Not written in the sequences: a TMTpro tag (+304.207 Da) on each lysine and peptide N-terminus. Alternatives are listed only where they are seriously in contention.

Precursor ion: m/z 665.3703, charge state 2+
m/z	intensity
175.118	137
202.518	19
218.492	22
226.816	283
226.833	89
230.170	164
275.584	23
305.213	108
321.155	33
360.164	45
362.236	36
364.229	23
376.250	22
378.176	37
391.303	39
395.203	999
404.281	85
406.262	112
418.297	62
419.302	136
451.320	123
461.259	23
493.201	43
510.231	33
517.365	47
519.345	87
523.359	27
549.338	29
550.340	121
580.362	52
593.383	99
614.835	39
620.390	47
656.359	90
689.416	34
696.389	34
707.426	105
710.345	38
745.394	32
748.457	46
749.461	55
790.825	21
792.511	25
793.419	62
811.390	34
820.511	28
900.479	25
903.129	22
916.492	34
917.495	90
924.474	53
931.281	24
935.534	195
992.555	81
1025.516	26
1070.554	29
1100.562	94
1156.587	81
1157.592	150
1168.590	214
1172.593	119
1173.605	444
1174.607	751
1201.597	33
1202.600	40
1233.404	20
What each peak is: 175.118 = y1 +R | 395.203 = y3 +GY | 510.231 = y4 +D | 710.345 = y6 +SL | 811.390 = y7 +T | 924.474 = y8 +I | 406.262 = b1 +T | 519.345 = b2 +I | 620.390 = b3 +T | 707.426 = b4 +S | 820.511 = b5 +L | 935.534 = b6 +D | 992.555 = b7 +G | 321.155 = y2-NH3 | 378.176 = y3-NH3 | 493.201 = y4-NH3 | 689.416 = b4-H2O | 792.511 = a5 | 656.359 = precursor-H2O++ | 305.213 = intact tag
Candidates:
- TITSLDGYR	99%
Modifications: only the fixed ones
Theoretical neutral mass: 1328.7261 Da
Matched intensity: 36%
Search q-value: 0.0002
Precursor neutral mass: 1328.726 Da
Order taken from the database: none

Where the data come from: enzyme=trypsin. Note that the instrument was Orbitrap Fusion Lumos.